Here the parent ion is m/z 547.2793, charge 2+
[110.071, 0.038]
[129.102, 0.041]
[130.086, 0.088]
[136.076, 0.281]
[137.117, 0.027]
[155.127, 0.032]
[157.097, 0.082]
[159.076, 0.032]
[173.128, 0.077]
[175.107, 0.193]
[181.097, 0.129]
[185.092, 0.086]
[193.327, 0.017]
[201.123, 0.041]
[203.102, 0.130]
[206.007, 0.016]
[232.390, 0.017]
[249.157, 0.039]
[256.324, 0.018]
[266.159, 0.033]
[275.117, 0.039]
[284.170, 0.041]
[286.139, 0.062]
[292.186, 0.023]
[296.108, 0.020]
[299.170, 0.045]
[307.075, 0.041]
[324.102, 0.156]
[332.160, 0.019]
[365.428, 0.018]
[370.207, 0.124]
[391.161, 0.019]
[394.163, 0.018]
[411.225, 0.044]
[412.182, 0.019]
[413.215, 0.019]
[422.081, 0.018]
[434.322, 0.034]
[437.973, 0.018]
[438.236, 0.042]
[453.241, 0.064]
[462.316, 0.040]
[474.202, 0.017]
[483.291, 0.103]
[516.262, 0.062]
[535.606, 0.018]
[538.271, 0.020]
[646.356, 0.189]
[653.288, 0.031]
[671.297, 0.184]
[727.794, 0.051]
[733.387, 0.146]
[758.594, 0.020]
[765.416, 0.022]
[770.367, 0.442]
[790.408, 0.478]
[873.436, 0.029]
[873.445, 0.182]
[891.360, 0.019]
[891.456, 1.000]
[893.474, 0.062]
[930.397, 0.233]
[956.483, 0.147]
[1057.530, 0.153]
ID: TTTGSYIANR[Label:13C(6)15N(4)]
Chance of being right: 0.99
Close rivals: none in contention
Mods: a heavy SILAC label on R10
Formula: C39[13C]6H74N10[15N]4O17
Theoretical neutral mass: 1092.5439 Da
Matched intensity: 52%
Backbone bonds with an ion: 7 of 9
Protein match: Proteasome subunit beta type-6 (PSMB6, P28072)
Residues: 54-63
Species: Homo sapiens
Matched peaks: y2 (299.170), y3 (370.207), y4 (483.291), y5 (646.356), y6 (733.387), y7 (790.408), y8 (891.456), b2 (203.102), y8-H2O (873.445), b2-H2O (185.092), b3-H2O (286.139), a2 (175.107), parent-H2O++ (538.271), internal TG (159.076), Imm-Y (136.076)

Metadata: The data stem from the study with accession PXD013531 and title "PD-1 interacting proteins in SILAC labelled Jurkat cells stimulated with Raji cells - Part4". The biological material was derived from Homo sapiens. The study identifies proteins that interact with PD-1 in Jurkat T cells expressing Twin-Strep-tagged PD-1 after contact with SILAC heavy-labelled Raji B cells, expressing or lacking PD-L1, that present the superantigen SEE. Cells were analysed before stimulation and after 2 min of stimulation, in three independent replicates. Sample details: strain: Jurkat T cells with heavy-labelled Raji B cells; material: PD-1-OST affinity-purified complexes from cell lysate; extract: Strep-Tactin affinity purification. The peptides result from digestion with trypsin. Instrument | Orbitrap Fusion Lumos. Where isotope peaks gave a fragment's charge, it was converted to its singly charged m/z.